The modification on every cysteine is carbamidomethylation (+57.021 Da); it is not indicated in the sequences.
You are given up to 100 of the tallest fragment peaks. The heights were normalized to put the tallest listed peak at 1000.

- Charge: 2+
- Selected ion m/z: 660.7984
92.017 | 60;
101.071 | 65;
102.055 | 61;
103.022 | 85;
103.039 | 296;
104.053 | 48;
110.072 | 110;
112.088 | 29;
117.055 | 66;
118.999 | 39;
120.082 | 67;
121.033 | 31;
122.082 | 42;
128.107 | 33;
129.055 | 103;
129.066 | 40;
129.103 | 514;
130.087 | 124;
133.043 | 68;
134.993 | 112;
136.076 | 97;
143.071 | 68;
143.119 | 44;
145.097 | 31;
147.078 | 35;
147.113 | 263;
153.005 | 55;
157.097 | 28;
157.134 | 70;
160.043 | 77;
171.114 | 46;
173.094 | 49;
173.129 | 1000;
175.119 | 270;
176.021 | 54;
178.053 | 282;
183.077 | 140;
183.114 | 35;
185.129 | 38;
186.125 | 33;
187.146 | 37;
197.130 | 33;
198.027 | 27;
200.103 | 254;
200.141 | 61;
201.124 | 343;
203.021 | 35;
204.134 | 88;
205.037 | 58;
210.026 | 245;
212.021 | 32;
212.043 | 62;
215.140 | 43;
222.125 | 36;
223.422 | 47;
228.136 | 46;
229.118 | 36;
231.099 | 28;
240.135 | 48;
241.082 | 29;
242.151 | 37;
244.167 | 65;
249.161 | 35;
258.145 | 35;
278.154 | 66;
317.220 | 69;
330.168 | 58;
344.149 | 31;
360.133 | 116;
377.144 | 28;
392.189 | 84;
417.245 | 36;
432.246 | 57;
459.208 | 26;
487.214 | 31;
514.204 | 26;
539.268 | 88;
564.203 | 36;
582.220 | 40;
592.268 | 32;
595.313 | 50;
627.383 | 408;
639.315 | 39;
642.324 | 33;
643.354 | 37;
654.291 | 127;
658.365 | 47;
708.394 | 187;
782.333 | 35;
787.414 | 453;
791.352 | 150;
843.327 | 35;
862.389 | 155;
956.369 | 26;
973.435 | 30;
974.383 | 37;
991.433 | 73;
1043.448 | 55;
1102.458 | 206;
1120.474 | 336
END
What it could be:
  TVEEAHDFNMK (0.99)
Modifications: none | Molecular formula: C56H85N15O20S | Monoisotopic mass: 1319.5816 Da | Backbone bonds with an ion: 8 of 10 | Protein: DNA-directed RNA polymerase II subunit RPB2 (RPB2, P08518) | Location: 435-445 | Observed mass: 1319.582 Da | Order not fixed by the main ion series: T1-V2, F8-N9
Peak identities: {"147.113": "y_1+", "278.154": "y_2+", "539.268": "y_4+", "654.291": "y_5+", "791.352": "y_6+", "862.389": "y_7+", "991.433": "y_8+", "1120.474": "y_9+", "201.124": "b_2+", "330.168": "b_3+", "459.208": "b_4+", "782.333": "b_7+", "1043.448": "b_9+", "129.103": "y_1-H2O+", "130.087": "y_1-NH3+", "487.214": "y_8-H2O++", "1102.458": "y_9-H2O+", "183.114": "b_2-H2O+", "173.129": "a_2+", "377.144": "int. DFN", "514.204": "int. HDFN", "102.055": "immonium E", "104.053": "immonium M", "110.072": "immonium H", "120.082": "immonium F"}

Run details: Species in the dataset: Chlamydomonas reinhardtii and Saccharomyces cerevisiae. Conditions of this sample: material: cell lysate; medium: full medium with 2% glucose; extract: GFP-Trap co-immunoprecipitation, on-bead tryptic digest. Digestion protease: trypsin. Note that the instrument was Q Exactive HF. Fragment m/z values are singly charged equivalents where a charge could be assigned, and as recorded otherwise.